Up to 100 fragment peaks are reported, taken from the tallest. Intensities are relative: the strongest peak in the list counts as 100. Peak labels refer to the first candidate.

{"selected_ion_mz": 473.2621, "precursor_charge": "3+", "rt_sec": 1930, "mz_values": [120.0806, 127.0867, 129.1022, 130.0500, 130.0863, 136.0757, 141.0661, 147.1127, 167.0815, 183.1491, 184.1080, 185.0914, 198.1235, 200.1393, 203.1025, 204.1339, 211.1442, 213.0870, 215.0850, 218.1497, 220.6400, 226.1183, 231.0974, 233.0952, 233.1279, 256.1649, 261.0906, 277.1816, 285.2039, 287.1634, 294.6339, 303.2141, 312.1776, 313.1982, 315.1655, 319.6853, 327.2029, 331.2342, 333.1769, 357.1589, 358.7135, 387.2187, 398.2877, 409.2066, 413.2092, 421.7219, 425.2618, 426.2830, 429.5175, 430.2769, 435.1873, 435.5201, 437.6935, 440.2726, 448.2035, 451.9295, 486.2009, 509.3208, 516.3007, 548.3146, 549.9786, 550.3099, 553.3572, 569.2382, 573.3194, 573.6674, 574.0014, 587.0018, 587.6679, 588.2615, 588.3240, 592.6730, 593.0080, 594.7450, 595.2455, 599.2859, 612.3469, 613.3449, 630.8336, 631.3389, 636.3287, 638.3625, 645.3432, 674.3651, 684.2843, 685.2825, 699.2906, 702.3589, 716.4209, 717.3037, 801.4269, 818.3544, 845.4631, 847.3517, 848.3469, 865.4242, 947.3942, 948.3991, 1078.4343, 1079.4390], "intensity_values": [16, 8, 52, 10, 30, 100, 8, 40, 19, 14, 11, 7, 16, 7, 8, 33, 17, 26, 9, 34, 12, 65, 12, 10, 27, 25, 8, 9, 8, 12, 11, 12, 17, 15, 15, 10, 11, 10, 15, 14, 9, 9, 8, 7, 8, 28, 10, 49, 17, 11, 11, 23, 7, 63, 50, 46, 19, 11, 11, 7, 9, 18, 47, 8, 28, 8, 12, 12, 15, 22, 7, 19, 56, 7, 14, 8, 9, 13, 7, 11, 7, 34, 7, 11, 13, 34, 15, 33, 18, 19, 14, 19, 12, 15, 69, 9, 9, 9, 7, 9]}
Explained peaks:
ion	m/z
y1	147.1127
y2	303.2141
y3	440.2726
y3++	220.6400
y4	553.3572
y4++	277.1816
y5	716.4209
y5++	358.7135
y6	845.4631
b2	313.1982
b3	426.2830
b4	573.3194
b4++	287.1634
b5	702.3589
b6	865.4242
y1-H2O	129.1022
y1-NH3	130.0863
b4-CH4SO	509.3208
b5-CH4SO	638.3625
b6-CH4SO	801.4269
a2	285.2039
a3	398.2877
a5	674.3651
precursor-CH4SO+++	451.9295
immonium Y	136.0757
Rank 1: (cam)-RVLM(ox)EYIHRK
Match confidence: 0.65
Alternative assignments: none close

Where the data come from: The sample material stems from Trichoplusia ni. The peptides come from proteins digested with trypsin. Which instrument and fragmentation? Orbitrap Exploris 480 and HCD.